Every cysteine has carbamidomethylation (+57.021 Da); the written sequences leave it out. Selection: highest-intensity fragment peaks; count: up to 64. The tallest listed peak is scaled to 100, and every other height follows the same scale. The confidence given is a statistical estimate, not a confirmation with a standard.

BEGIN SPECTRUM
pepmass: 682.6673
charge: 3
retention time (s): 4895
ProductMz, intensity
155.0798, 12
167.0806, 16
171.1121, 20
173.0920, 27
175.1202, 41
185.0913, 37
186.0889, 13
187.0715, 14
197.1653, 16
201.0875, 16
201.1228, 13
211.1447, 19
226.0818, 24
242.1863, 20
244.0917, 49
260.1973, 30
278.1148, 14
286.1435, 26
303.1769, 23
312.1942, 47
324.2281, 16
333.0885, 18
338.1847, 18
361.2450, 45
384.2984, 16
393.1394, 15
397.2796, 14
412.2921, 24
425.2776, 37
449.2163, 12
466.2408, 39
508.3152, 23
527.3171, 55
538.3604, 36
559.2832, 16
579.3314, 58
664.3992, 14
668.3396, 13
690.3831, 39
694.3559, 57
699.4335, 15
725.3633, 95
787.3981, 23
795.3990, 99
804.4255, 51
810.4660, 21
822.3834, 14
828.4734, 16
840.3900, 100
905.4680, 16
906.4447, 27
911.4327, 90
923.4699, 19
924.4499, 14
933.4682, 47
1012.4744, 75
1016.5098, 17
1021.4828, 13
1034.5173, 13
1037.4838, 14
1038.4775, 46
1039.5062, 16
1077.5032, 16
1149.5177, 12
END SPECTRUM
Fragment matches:
* 260.1973 = y(2) +LK
* 361.2450 = y(3) +T
* 508.3152 = y(4) +F
* 668.3396 = y(5) +C
* 725.3633 = y(6) +G
* 840.3900 = y(7) +D
* 911.4327 = y(8) +A
* 1012.4744 = y(9) +T
* 242.1863 = b(2) +KL
* 412.2921 = b(4) +GI
* 527.3171 = b(5) +D
* 690.3831 = b(6) +Y
* 804.4255 = b(7) +N
* 933.4682 = b(8) +E
* 1034.5173 = b(9) +T
* 822.3834 = y(7)-H2O
* 787.3981 = b(7)-NH3
* 1016.5098 = b(9)-H2O
* 559.2832 = b(10)-H2O(2+)
* 384.2984 = a(4)
* 905.4680 = a(8)
* 155.0798 = int TA-H2O
* 171.1121 = int LG
* 173.0920 = int TA
* 187.0715 = int AD
* 226.0818 = int NE-H2O
* 244.0917 = int NE
* 278.1148 = int YN
* 333.0885 = int DGC
* 393.1394 = int DYN
Ranked matches: {"KLGIDYNETTADGCFTLK": 0.99}
Theoretical neutral mass: 2044.9776 Da | Intensity explained: 53% | Bonds covered: 14 of 17 | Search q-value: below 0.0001 | Taxon: Cupriavidus metallidurans | Measured neutral mass: 2044.980 Da
Probably mixed in: TPLIISGQAENQTDLYQR (3+, m/z 683.02): y(1) 175.1202, y(2) 303.1769, b(3) 312.1942, b(4) 425.2776, y(3) 466.2408, b(5) 538.3604, y(5) 694.3559, y(6) 795.3990

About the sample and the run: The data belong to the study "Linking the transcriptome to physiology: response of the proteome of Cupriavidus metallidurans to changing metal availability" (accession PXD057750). Derived from Cupriavidus metallidurans CH34. Experimental condition: medium: Tris-buffered mineral salt medium with sodium gluconate. Proteins were subjected to digestion with trypsin. The peptide ions were fragmented by HCD; the mass spectrometer was Orbitrap Exploris 480.